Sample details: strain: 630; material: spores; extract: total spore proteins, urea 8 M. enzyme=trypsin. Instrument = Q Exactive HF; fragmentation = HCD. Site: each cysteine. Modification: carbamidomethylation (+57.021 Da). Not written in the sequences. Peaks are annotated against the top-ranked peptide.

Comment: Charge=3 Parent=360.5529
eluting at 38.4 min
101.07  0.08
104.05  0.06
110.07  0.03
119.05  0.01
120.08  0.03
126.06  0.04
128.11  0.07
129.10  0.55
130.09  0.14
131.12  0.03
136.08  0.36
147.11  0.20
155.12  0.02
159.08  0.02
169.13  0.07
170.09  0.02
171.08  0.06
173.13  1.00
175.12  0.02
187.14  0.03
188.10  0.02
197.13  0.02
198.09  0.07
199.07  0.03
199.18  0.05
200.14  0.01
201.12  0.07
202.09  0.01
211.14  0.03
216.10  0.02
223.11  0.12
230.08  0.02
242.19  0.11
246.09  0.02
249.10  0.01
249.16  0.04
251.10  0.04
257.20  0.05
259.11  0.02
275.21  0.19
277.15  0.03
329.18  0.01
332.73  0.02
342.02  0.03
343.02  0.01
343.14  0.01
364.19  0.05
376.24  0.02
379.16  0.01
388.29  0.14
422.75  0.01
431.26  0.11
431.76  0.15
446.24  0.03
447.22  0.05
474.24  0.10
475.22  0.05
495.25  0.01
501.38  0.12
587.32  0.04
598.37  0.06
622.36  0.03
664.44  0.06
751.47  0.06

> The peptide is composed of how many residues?
Residue count: 9.

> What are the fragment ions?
{"147.11": "y1 +K", "275.21": "y2 +K", "388.29": "y3 +I", "501.38": "y4 +I", "664.44": "y5 +Y", "332.73": "y5(2+)", "751.47": "y6 +S", "376.24": "y6(2+)", "201.12": "b2 +SL", "329.18": "b3 +Q", "129.10": "y1-H2O", "130.09": "y1-NH3", "257.20": "y2-H2O", "431.26": "y7-H2O(2+)", "431.76": "y7-NH3(2+)", "173.13": "a2", "188.10": "QS-CO internal", "198.09": "QS-H2O internal", "216.10": "QS internal", "223.11": "SY-CO internal", "242.19": "IK internal", "249.16": "YI-CO internal", "251.10": "SY internal", "277.15": "YI internal", "364.19": "SYI internal", "379.16": "QSY internal", "101.07": "Q immonium", "136.08": "Y immonium"}

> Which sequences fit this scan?
SLQSYIIKK
Assignment confidence: very strong, 99%